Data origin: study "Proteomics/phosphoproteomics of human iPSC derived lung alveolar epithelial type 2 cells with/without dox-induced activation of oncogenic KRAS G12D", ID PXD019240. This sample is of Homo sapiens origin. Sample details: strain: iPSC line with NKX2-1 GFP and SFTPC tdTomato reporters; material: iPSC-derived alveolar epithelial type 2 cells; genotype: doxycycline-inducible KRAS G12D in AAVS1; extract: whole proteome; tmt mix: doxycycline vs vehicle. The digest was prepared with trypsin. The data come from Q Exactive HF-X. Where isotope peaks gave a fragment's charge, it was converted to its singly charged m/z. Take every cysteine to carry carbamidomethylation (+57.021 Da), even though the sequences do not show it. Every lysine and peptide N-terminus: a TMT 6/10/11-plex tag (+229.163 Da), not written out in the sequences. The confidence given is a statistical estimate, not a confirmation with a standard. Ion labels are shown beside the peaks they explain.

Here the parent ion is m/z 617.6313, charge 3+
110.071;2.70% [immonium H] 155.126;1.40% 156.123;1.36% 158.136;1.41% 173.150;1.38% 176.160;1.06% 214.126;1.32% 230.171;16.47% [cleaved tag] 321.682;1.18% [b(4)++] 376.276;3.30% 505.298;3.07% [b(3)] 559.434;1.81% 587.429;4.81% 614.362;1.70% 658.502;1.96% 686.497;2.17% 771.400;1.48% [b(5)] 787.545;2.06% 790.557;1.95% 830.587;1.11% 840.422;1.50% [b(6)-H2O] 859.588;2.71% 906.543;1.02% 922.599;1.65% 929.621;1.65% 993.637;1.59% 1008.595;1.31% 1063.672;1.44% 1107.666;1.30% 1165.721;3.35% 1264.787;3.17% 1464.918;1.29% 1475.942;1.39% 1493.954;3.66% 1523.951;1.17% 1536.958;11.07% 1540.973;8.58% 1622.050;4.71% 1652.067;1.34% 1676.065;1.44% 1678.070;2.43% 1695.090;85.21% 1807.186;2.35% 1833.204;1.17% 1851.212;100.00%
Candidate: FAGHESYQNMGPQR - 0.60 / something else - 0.40